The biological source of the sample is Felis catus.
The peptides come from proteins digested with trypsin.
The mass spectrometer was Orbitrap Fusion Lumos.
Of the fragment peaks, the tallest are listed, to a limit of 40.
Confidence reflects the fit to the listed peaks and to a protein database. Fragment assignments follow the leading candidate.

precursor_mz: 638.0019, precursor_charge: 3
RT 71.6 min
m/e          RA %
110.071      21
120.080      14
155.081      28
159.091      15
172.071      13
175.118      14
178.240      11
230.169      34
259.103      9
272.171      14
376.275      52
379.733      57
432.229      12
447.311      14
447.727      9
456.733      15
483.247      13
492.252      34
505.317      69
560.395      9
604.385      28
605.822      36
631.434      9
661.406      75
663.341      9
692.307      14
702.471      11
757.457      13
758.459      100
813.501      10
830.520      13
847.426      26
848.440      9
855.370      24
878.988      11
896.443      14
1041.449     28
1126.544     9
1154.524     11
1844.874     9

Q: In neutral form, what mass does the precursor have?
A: 1910.984 Da, the result of (m/z minus 1.00728) times 3.

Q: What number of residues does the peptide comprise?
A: Residues: 15.

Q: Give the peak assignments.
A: 376.275 (y1), 505.317 (y2), 604.385 (y3), 661.406 (y4), 758.459 (y5), 379.733 (y5^2), 172.071 (b2), 259.103 (b3), 692.307 (b7), 855.370 (b8), 1041.449 (b9), 1154.524 (b10), 1126.544 (a10), 155.081 (int. PG), 110.071 (immonium H), 159.091 (immonium W), 230.169 (cleaved tag)

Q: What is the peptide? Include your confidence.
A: NGSPQAHYWLPGVEK(+229.16) (0.99)

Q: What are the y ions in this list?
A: y1, y2, y3, y4 and y5.